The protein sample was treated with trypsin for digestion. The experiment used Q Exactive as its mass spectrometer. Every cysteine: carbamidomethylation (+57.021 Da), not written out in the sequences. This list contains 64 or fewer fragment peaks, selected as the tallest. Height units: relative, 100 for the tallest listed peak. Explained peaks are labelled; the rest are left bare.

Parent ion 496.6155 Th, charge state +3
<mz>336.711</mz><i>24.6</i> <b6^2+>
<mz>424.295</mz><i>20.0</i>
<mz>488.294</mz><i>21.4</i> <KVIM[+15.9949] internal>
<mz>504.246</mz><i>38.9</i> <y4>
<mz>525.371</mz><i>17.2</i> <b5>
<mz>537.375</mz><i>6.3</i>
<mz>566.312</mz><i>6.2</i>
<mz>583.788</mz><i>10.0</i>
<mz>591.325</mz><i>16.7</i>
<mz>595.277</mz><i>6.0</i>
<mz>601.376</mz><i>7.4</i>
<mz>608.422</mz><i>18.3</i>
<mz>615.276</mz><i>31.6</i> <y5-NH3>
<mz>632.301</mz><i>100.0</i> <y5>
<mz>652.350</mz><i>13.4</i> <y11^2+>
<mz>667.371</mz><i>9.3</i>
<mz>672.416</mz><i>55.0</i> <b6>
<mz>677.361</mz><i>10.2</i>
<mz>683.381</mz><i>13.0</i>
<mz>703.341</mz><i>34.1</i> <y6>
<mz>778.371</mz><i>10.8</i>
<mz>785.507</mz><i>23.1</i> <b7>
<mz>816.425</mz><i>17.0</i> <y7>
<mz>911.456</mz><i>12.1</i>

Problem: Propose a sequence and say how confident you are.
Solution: AIKVIM[+15.9949]LAQEEAR
Certainty: firm, 99%
Lower-ranked matches: nothing close

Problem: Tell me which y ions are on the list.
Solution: y4, y5, y6, y7 and y11.

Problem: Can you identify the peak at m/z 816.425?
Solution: The peak at m/z 816.425 comes from y7, that is, the last 7 residues (LAQEEAR), charge 1+.

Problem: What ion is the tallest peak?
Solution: The signal at m/z 632.301 is annotated y5: the last 5 residues (QEEAR), charge 1+.

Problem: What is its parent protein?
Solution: Chaperone protein ClpC1, chloroplastic (CLPC1, Q9FI56), residues 102 to 114.